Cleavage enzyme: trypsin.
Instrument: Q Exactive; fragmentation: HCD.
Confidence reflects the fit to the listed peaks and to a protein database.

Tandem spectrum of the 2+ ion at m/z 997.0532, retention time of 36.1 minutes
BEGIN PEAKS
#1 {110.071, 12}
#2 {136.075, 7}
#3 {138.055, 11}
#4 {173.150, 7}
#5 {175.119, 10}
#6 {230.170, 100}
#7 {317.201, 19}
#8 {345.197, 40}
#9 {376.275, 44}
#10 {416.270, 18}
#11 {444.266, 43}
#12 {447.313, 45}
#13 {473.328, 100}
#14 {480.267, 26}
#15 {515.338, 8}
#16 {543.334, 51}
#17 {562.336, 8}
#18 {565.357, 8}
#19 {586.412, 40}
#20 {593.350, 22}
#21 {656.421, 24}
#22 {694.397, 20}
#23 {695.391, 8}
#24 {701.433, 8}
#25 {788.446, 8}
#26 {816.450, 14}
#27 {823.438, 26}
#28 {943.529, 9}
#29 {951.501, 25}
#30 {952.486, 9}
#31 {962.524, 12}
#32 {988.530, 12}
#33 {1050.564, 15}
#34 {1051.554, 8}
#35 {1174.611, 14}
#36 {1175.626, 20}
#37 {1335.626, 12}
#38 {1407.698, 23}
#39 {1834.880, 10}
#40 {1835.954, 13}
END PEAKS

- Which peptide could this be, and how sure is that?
  [+229.1629]-SYLTEQVNQDLPK[+229.1629] (confidence 99%)

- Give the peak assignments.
  - 136.08: imm Y
- 230.17: cleaved tag
- 317.20: b1
- 376.28: y1
- 473.33: y2
- 480.27: b2
- 565.36: a3
- 586.41: y3
- 593.35: b3
- 694.40: b4
- 701.43: y4
- 823.44: b5
- 943.53: y6
- 951.50: b6
- 988.53: precursor-NH3(2+)
- 1050.56: b7
- 1407.70: b10
Another precursor seems to contribute: [+229.1629]-DVVIC[+57.0215]PDASLEDAK[+229.1629], 2+, precursor 995.53. Ions: b2 444.27, y2 447.31, b3 543.33, y3 562.34, b4 656.42, b5 816.45, y9 1174.61